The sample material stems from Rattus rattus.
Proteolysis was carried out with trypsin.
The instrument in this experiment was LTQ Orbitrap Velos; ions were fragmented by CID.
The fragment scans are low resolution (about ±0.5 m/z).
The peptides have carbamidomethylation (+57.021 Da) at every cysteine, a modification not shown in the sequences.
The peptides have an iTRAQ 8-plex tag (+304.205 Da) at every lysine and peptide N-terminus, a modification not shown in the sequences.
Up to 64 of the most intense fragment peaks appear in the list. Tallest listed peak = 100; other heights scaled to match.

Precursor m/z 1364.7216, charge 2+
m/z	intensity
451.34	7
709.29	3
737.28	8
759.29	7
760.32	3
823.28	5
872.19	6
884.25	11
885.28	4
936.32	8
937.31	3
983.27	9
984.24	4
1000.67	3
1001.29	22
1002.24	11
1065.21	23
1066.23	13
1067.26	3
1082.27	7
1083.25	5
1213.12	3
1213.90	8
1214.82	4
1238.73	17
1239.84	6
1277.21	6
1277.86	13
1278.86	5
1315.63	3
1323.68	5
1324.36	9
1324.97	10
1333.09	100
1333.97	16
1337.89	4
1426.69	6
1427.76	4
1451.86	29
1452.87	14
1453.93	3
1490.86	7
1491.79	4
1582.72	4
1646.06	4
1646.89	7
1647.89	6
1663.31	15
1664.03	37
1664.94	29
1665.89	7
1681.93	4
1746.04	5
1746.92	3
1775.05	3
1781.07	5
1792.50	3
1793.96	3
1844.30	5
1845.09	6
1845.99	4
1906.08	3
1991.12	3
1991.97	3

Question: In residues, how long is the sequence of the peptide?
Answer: The peptide is 20 residues long.

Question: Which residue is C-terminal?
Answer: K, that is, lysine.

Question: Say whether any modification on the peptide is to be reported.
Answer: Yes. Modification entry: oxidation on M2.

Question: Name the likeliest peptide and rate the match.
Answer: GM(ox)SLNLEPDNVGVVVFGNDK (prob. 0.99)

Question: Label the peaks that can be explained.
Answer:
ion	m/z
y1 +K	451.34
y4 +GND	737.28
y5 +F	884.25
y6 +V	983.27
y9 +GVV	1238.73
y10 +V	1337.89
y11 +N	1451.86
y13 +PD	1664.03
y15 +LE	1906.08
b4	709.29
b9	1277.86
b11 +NV	1490.86
b14 +GVV	1746.04
b15 +V	1845.09
y14-H2O	1775.05
y5 iso1	885.28
y6 iso1	984.24
y9 iso1	1239.84
b9 iso1	1278.86
y11 iso1	1452.87
b11 iso1	1491.79
y13 iso1	1664.94
b14 iso1	1746.92
b15 iso1	1845.99

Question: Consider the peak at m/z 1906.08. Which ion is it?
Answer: For m/z 1906.08, the assignment is y15: the last 15 residues (LEPDNVGVVVFGNDK), charge 1+.